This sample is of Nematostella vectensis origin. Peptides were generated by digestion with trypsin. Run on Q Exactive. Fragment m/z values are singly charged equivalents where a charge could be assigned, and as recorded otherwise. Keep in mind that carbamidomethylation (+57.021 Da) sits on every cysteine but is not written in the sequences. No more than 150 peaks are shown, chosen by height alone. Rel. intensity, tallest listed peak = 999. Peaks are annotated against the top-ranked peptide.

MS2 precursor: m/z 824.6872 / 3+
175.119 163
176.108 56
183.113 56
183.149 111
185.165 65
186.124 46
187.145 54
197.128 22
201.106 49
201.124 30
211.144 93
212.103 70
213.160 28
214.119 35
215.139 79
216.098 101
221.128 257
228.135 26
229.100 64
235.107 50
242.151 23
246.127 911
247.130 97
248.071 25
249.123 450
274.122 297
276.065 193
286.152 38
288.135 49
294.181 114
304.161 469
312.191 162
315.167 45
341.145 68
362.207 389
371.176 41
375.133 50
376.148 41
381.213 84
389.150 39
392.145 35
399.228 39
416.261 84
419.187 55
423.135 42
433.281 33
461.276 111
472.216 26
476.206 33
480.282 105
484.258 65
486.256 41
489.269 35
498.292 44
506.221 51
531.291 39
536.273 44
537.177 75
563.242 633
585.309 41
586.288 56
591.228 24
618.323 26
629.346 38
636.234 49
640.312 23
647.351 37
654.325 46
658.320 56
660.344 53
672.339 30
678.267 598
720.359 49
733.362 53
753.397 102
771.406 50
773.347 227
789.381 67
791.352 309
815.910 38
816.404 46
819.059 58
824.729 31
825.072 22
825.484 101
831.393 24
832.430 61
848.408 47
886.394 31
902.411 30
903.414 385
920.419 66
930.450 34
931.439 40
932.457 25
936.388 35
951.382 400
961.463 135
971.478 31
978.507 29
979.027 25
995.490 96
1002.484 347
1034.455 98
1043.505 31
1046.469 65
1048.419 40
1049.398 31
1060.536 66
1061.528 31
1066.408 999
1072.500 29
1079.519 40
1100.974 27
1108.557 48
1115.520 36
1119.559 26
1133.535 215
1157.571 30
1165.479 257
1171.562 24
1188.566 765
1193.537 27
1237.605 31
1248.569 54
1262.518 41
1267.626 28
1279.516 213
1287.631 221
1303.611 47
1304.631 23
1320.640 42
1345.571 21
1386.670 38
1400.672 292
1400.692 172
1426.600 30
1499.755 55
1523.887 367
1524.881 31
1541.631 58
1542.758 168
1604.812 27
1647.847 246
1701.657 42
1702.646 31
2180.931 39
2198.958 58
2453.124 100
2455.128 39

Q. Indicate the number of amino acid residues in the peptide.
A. Peptide length = 21 residues.

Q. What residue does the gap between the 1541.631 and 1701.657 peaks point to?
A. The interval measures 160.026 and matches cysteine (C) with carbamidomethylation, residue mass 160.031.

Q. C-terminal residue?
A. That is arginine (R).

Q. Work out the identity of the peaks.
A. y9 (1066.41), a2 (246.13), y5 (563.24), y6 (678.27), y2 (304.16), y8 (951.38), y7 (791.35), b2 (274.12), y10 (1165.48), y7-H2O (773.35), y11 (1279.52), int(CD) (276.07), y1 (175.12), int(PLT) (312.19), int(PLT-H2O) (294.18), int(IP-CO) (183.15), b7-H2O (753.40), a2 isotope (247.13), int(IP) (211.14), int(LT) (215.14), int(CDFN) (537.18), b4 (484.26), b9 (1046.47), y13 (1541.63), y19 (2198.96), int(PLTSVC) (658.32), y3 (419.19), int(LT-CO) (187.15), y4 (506.22), int(VCD) (375.13), b7 (771.41), int(NV-CO) (186.12), b6-H2O (654.33), int(PLTSV) (498.29), y14 (1701.66), int(CDF) (423.14), b3 (371.18), b5 (585.31), b8 (931.44), y19-H2O (2180.93), int(DCL) (389.15), y2-H2O (286.15), int(NV) (214.12), y14 isotope (1702.65), b6 (672.34), y12 (1426.60), b10 (1193.54), int(CD-CO) (248.07), int(LT-H2O) (197.13)

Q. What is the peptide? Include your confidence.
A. {"CIPLTSVCDFNVDCLDGSDER": "confident, 99%"}

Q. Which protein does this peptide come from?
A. MAM and LDL-receptor class A domain-containing protein (NEMVEDRAFT_v1g239043, A7RL31), residues 2351 to 2371.